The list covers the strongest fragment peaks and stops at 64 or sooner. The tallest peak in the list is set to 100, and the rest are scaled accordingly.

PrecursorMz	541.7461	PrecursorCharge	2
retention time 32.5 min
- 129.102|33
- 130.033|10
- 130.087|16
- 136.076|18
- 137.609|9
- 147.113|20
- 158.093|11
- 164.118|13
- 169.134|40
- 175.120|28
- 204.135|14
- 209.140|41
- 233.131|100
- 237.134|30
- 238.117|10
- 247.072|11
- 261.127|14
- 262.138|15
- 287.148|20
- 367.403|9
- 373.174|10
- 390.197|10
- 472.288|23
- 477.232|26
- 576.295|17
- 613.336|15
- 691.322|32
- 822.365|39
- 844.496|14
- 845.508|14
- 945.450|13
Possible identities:
- M[Oxidation]IMDVSQDK [99%]
Molecular formula: C43H75N11O17S2
Precursor mass error: -0.7 ppm
Share of listed intensity explained: 51%
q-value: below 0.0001
Protein match: Carboxypeptidase G2 (CPDG2) (Rmet_0024, Q1LSG6)
Taxon: Cupriavidus metallidurans
Measured neutral mass: 1081.478 Da
Order taken from the database: M1-I2
Peak annotations: y1 147.11, y2 262.14, y3 390.20, y4 477.23, y5 576.30, y6 691.32, y7 822.37, b2 261.13, y1-18 129.10, y1-17 130.09, y3-17 373.17, a2 233.13, internal MD 247.07

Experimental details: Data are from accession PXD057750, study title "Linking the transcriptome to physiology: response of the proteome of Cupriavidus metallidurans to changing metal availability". Sample origin: Cupriavidus metallidurans CH34. Sample conditions: medium: Tris-buffered mineral salt medium with sodium gluconate. Digestion: trypsin. Recorded with HCD fragmentation (instrument: Orbitrap Exploris 480).